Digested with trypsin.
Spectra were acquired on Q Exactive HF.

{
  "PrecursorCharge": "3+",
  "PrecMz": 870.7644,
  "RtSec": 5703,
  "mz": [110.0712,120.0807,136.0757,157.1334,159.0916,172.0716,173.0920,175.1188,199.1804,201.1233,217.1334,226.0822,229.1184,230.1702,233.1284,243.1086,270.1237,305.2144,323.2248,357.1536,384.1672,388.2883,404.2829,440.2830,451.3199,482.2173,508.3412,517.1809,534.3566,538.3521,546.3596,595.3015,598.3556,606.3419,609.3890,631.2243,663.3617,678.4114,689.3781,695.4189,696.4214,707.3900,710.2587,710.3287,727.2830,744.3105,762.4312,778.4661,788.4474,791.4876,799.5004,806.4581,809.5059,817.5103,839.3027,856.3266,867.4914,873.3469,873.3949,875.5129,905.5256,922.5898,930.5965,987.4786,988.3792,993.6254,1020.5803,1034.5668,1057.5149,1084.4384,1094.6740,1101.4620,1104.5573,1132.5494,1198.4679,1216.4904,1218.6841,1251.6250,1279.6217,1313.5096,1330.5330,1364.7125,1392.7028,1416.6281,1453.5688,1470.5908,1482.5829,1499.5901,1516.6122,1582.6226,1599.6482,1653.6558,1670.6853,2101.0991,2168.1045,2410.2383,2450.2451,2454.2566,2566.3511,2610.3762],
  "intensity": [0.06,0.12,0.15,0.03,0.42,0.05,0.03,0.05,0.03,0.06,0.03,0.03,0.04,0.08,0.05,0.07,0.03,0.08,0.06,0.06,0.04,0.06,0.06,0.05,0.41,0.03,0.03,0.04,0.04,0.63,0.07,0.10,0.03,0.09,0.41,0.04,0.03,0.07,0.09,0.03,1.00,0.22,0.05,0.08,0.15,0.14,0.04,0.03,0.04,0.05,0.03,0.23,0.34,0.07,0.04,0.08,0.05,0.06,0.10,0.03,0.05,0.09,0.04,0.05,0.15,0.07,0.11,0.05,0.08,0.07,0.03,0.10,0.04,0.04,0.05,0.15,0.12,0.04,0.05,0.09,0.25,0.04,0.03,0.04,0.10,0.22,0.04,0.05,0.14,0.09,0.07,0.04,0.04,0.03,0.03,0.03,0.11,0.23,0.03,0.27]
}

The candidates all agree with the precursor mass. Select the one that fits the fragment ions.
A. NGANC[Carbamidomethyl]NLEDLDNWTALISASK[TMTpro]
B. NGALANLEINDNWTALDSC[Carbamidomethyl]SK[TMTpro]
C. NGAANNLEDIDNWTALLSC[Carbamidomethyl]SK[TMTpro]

It is A, NGANC[Carbamidomethyl]NLEDLDNWTALISASK[TMTpro].

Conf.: firm, 99%
What each peak is: 451.3199 -> y1 +K[TMTpro], 538.3521 -> y2 +S, 609.3890 -> y3 +A, 696.4214 -> y4 +S, 809.5059 -> y5 +I, 922.5898 -> y6 +L, 993.6254 -> y7 +A, 1094.6740 -> y8 +T, 172.0716 -> b2 +NG, 243.1086 -> b3 +A, 357.1536 -> b4 +N, 517.1809 -> b5 +C[Carbamidomethyl], 631.2243 -> b6 +N, 744.3105 -> b7 +L, 873.3469 -> b8 +E, 988.3792 -> b9 +D, 1101.4620 -> b10 +L, 1216.4904 -> b11 +D, 1330.5330 -> b12 +N, 1516.6122 -> b13 +W, 678.4114 -> y4-H2O, 791.4876 -> y5-H2O, 226.0822 -> b3-NH3, 727.2830 -> b7-NH3, 856.3266 -> b8-NH3, 1084.4384 -> b10-NH3, 1313.5096 -> b12-NH3, 1499.5901 -> b13-NH3, 1599.6482 -> b14-H2O, 1670.6853 -> b15-H2O, 173.0920 -> internal-TA, 201.1233 -> internal-IS, 229.1184 -> internal-DL, 159.0916 -> immonium W, 305.2144 -> tag ion